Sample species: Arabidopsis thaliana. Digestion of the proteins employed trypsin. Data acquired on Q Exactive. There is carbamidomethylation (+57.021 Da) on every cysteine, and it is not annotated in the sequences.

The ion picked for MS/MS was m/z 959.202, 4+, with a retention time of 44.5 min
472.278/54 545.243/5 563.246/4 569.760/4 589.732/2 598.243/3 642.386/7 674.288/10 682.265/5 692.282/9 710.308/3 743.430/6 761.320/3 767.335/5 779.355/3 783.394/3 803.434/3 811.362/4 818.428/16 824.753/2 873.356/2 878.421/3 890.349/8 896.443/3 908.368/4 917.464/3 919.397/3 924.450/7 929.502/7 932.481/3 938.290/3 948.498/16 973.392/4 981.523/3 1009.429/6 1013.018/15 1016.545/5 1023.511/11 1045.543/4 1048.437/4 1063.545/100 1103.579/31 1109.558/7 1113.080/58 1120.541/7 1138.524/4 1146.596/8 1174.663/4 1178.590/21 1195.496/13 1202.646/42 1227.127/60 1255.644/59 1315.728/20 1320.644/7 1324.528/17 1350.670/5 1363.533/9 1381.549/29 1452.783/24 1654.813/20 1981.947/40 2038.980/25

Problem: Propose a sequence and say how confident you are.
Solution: EM(+15.99)SKAESETGEEGPMVTESDIQHIVSSWTGIPVEK [0.99]

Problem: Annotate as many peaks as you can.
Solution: y19++ (1063.545), y22++ (1227.127), y23++ (1255.644), y20++ (1113.080), y4 (472.278), y11 (1202.646), y10 (1103.579), b13 (1381.549), y13 (1452.783), y21++ (1178.590), y12 (1315.728), b12 (1324.528), y22+++ (818.428), y17++ (948.498), y18++ (1013.018), b11 (1195.496), b6-H2O (674.288), b13-H2O (1363.533), b8-H2O (890.349), y6 (642.386), y8 (929.502), y7 (743.430), b9 (1009.429), b13-H2O++ (682.265), y9 (1016.545), b5-H2O (545.243), b10-H2O (1048.437), b8 (908.368), b5 (563.246), b11++ (598.243), b7-H2O (761.320), b11-NH3++ (589.732)